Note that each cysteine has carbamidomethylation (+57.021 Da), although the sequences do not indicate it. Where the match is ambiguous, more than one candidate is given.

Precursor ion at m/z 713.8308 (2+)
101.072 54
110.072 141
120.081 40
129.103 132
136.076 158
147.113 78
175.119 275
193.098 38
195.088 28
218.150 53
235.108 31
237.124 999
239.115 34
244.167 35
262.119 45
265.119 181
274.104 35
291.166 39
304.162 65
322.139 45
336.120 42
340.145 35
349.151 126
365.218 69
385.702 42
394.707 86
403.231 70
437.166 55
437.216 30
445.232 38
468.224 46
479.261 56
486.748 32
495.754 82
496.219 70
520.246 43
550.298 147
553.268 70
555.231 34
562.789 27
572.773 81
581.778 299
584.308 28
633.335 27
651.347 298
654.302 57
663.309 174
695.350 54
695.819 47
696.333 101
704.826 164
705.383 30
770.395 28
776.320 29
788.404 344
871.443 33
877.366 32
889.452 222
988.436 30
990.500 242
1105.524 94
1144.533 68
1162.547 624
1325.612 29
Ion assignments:
110.07  imm H
120.08  imm F
136.08  imm Y
175.12  y1
237.12  a2
239.12  TH internal
265.12  b2
274.10  GDT internal
304.16  y2
322.14  b3
336.12  YGD internal
385.70  y6-18^2+
394.71  y6^2+
403.23  y3
437.17  b4
445.23  y7^2+
486.75  y8-18^2+
495.75  y8^2+
550.30  y4
553.27  y9^2+
572.77  y10-18^2+
581.78  y10^2+
633.34  y5-18
651.35  y5
654.30  y11-18^2+
663.31  y11^2+
704.83  parent-18^2+
770.40  y6-18
776.32  b7
788.40  y6
871.44  y7-18
877.37  b8
889.45  y7
990.50  y8
1105.52  y9
1144.53  y10-18
1162.55  y10
1325.61  y11
Candidate sequences:
1. TYGDTTHTFVER 0.99
Mods: none; Formula: C62H91N17O22; Calculated monoisotopic mass: 1425.6525 Da; Mass error: -3.8 ppm; Explained intensity: 80%; Cleavages seen: 11 of 11; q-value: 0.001; Measured neutral mass: 1425.647 Da

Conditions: Proteomic profiling of the invasive, bloom-forming jellyfish Phyllorhiza punctata across three tissues (oral arms, gonads, mantle) from aquarium-maintained adult specimens, integrated with transcriptome data to describe tissue-specific functions, venom components such as jellyfish toxins and phospholipase A2, and antimicrobial peptide candidates. One run per tissue. Experimental condition: organism: Phyllorhiza punctata; material: oral arms; setting: aquarium-maintained adults. The protease here was trypsin. Acquisition was done on Q Exactive HF.